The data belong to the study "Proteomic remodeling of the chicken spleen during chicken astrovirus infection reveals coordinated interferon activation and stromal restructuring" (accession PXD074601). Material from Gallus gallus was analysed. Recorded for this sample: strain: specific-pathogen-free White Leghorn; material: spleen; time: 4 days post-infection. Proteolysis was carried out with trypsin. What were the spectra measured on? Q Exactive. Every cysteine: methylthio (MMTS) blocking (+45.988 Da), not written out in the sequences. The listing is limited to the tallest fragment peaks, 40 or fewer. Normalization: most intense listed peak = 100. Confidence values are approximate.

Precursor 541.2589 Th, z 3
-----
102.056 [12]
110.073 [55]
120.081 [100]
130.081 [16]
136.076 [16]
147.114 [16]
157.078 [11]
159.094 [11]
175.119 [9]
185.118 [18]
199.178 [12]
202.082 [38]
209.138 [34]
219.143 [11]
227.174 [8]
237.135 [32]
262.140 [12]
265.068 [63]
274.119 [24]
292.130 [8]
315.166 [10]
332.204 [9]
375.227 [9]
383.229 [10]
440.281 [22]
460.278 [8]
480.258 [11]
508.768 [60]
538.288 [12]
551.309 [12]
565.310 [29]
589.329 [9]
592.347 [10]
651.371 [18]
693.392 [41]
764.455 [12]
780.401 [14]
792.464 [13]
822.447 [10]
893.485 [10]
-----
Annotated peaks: 110.073 immonium H, 209.138 a2, 237.135 b2, 265.068 y2, 332.204 b3-H2O, 480.258 b9++, 508.768 b10++, 565.310 b11++, 822.447 b8
Proposed peptides:
1. HVISTGVQHGIPMPC (99%)
Elemental formula: C69H112N20O19S3 | Intensity explained: 36% | Bond coverage: 6 of 14 | Cleavage: one end was not made by the enzyme | Residues the ladder does not order: H1-V2, I3-Q8, P12-M13, P14-C15